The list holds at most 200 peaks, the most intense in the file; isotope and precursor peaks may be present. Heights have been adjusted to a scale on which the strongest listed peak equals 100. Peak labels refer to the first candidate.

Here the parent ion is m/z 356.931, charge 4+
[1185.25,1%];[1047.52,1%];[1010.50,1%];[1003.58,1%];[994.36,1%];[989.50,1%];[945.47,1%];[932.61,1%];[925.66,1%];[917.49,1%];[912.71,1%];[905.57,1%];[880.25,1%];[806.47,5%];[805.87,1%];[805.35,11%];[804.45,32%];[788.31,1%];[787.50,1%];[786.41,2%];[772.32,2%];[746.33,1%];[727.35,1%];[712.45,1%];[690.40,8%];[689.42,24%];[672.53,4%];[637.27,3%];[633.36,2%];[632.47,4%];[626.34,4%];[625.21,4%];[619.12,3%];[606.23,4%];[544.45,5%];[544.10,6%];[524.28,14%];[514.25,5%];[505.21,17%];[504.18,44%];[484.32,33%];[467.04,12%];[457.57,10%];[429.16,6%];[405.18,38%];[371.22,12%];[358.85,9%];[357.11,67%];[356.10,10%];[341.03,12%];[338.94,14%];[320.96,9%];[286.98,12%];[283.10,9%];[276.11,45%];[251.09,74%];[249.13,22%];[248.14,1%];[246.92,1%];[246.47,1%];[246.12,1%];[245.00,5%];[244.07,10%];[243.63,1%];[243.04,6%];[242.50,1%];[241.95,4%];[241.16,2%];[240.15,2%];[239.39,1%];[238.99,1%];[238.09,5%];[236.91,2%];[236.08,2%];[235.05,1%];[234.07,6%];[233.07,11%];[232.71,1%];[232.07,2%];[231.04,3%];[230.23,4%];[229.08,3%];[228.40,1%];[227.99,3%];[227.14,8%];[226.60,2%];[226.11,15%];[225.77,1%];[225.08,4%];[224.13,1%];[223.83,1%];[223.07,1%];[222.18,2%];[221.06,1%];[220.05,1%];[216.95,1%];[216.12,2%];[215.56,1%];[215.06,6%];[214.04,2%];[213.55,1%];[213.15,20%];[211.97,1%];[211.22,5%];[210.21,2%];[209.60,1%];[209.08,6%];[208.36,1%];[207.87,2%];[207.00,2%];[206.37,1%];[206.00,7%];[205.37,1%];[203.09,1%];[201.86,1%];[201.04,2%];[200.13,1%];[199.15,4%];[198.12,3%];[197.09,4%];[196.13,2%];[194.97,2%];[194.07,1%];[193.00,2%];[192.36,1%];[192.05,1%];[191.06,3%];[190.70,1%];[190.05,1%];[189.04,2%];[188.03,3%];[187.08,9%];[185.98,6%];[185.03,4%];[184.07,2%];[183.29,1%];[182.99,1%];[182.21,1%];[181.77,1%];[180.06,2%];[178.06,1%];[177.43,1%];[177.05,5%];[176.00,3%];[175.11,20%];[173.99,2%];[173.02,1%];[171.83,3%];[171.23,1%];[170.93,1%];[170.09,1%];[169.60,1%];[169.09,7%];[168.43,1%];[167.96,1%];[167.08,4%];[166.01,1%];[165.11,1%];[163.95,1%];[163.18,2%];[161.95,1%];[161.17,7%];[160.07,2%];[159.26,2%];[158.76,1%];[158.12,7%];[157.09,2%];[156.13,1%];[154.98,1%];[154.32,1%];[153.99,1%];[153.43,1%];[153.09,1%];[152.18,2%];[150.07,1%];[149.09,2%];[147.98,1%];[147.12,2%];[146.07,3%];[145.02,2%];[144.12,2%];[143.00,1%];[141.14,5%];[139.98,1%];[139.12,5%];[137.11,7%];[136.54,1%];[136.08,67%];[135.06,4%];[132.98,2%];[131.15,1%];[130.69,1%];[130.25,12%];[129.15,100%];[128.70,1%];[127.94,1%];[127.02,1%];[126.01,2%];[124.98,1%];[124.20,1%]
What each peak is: y1 at 175.11, y2 at 276.11, y3 at 405.18, y4 at 504.18, y5 at 632.47, y6 at 689.42, y7 at 804.45, y8(2+) at 467.04, y9(2+) at 524.28, b2 at 215.06, b9(3+) at 341.03, y1-H2O at 157.09, y1-NH3 at 158.12, b2-H2O at 197.09, a2 at 187.08, immonium Y at 136.08, y4 isotope at 505.21, y6 isotope at 690.40, y7 isotope at 805.35
Candidate: VDYDKDGKVETR (confident)
Molecular formula: C60H97N17O23 | Bonds covered: 10 of 11 | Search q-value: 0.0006 | Measured neutral mass: 1423.695 Da | Order not fixed by the main ion series: V1-D2

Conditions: The analysed material came from Arabidopsis thaliana. Digestion was done with trypsin. Run on Orbitrap Fusion. Fragment m/z values are accurate only to about 0.5.